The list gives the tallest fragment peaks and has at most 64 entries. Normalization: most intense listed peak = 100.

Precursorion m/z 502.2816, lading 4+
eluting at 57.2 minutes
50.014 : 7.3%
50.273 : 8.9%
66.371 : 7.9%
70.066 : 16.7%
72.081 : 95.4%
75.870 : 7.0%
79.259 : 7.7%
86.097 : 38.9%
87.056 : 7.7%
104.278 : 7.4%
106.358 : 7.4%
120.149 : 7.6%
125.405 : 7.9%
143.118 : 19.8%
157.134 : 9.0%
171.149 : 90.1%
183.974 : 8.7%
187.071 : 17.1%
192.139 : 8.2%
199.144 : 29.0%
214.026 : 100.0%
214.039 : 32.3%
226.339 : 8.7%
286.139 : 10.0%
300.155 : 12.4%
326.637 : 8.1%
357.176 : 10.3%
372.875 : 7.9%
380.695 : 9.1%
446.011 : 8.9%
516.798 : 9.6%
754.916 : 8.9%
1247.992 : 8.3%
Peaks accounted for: y15 2+ = 754.916, b2 +VV = 199.144, a2 = 171.149, int(DA) = 187.071, int(VDA) = 286.139, int(DAL) = 300.155, int(DALG) = 357.176, immonium P = 70.066, immonium V = 72.081, immonium L/I = 86.097, immonium N = 87.056
First choice: VVDALGNPIDGKGPIKAEGR
P(correct): 60%
Observed mass: 2005.097 Da

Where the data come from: The analysed material came from Cryptococcus neoformans VNI. Recorded for this sample: strain: clinical isolate 2807 (VNI); material: cytoplasmic protein extract of yeast cells; medium: minimal medium. The peptides result from digestion with trypsin. Run on Q Exactive HF.